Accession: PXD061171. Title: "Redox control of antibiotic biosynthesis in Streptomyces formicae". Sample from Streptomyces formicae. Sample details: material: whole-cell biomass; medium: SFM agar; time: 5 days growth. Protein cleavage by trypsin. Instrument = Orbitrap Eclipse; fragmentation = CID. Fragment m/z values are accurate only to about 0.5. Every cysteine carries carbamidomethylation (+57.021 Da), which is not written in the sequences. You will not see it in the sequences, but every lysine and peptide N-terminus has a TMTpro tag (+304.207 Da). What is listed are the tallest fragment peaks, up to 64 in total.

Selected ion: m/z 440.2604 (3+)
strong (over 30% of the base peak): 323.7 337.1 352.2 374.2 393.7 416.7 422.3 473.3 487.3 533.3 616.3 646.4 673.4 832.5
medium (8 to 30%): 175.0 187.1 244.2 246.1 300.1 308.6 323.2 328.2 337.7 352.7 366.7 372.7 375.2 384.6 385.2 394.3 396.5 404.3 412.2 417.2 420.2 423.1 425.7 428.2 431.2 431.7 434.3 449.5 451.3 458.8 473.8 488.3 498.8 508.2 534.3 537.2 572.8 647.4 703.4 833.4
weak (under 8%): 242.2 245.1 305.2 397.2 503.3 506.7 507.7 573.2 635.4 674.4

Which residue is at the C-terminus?
Arginine, symbol R.

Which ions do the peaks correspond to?
487.3 (y(4)); 374.2 (y(3)); 416.7 (b(5)^2+); 533.3 (b(2)); 473.3 (b(6)^2+); 352.2 (b(4)^2+); 646.4 (b(3)); 832.5 (b(5)); 337.1 (y(6)^2+); 673.4 (y(6)); 393.7 (y(7)^2+); 616.3 (y(5)); 703.4 (b(4)); 246.1 (y(2)); 534.3 (b(2) isotope); 833.4 (b(5) isotope); 244.2 (y(4)^2+); 375.2 (y(3) isotope); 647.4 (b(3) isotope); 434.3 (precursor-H2O^3+); 404.3 (b(1)); 488.3 (y(4) isotope); 572.8 (b(8)^2+); 537.2 (b(7)^2+); 308.6 (y(5)^2+); 175.0 (y(1)); 674.4 (y(6) isotope)

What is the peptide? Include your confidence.
VELGEIQAR [99%]